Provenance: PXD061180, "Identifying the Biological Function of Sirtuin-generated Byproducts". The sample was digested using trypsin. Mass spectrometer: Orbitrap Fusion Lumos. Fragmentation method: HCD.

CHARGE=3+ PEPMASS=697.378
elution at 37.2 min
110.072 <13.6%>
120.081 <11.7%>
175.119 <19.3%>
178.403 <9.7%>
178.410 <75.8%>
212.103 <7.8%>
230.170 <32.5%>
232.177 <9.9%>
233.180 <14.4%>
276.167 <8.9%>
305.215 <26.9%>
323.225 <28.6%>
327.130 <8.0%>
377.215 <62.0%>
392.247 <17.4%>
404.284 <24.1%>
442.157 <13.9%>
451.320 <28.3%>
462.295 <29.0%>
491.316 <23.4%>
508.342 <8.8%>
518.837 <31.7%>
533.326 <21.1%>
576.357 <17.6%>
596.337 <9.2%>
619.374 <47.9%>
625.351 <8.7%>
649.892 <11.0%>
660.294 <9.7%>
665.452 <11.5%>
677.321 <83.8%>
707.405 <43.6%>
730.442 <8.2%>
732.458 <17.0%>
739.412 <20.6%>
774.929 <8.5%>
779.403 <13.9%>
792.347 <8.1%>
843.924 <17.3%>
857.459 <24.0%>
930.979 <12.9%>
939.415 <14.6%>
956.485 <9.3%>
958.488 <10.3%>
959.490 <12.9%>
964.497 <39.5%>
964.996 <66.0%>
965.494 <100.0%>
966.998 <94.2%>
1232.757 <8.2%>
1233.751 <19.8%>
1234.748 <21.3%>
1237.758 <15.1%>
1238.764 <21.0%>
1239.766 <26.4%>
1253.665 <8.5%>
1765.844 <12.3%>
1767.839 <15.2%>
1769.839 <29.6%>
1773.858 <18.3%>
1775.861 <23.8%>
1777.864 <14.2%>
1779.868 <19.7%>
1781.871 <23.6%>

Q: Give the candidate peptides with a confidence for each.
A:
  [+304.2071]-VEWK[+304.2071]FDQGDTTR (secure, 99%)

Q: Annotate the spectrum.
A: 120.081 = imm(F) | 175.119 = y_1+ | 276.167 = y_2+ | 305.215 = tag ion | 377.215 = y_3+ | 404.284 = b_1+ | 533.326 = b_2+ | 576.357 = b_4++ | 649.892 = b_5++ | 660.294 = y_6-NH3+ | 677.321 = y_6+ | 707.405 = b_6++ | 779.403 = y_10++ | 792.347 = y_7+ | 843.924 = y_11++ | 857.459 = b_9++ | 939.415 = y_8+

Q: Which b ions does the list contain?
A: b1, b2, b4, b5, b6 and b9.

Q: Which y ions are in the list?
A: y1, y2, y3, y6, y7, y8, y10 and y11.

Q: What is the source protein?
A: Junctional adhesion molecule A (F11R, Q9Y624), residues 60 to 71.